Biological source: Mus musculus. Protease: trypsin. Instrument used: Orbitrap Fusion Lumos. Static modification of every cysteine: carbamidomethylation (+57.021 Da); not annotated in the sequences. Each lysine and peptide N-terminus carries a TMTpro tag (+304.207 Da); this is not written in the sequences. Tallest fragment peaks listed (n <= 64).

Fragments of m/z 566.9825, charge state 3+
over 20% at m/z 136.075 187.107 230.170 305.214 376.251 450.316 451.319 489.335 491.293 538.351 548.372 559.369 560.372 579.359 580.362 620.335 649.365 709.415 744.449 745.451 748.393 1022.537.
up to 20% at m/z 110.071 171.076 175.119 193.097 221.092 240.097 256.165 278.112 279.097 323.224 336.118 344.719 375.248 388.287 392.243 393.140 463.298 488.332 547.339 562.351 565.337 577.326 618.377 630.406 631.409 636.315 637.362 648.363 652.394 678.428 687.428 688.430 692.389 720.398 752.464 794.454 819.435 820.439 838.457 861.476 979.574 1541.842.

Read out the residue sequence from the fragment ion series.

The precursor sits at m/z 566.9825 with charge 3+, so the neutral mass is 1697.926 Da.

y fragments, read from the C-terminus, starting with one water and one proton (19.018):
y1 451.319: +432.301 = K(+304.21)
y2 538.351: +87.032 = S
y3 652.394: +114.043 = N
y4 709.415: +57.021 = G
y5 838.457: +129.042 = E
Remainder from the last y ion to MH+: 860.48 = a gap, left open

b-ion series, N-terminus onward, starting at 1.007 (a proton):
b1 491.293: +490.286 = W with the terminal +304.21
b2 620.335: +129.042 = E
b3 748.393: +128.058 = Q
b4 861.476: +113.083 = L/I

WEQIEGNSK, calculated mass 1697.923 Da, is the peptide that was matched. The ladders do not distinguish L from I.

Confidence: 99%
What each peak is: tag ion = 305.214; y_1 = 451.319; a_1 = 463.298; b_1 = 491.293; y_2 = 538.351; b_2 = 620.335; y_3 = 652.394; y_4-NH3 = 692.389; y_4 = 709.415; a_3 = 720.398; b_3 = 748.393; y_5-H2O = 820.439; y_5 = 838.457; b_4 = 861.476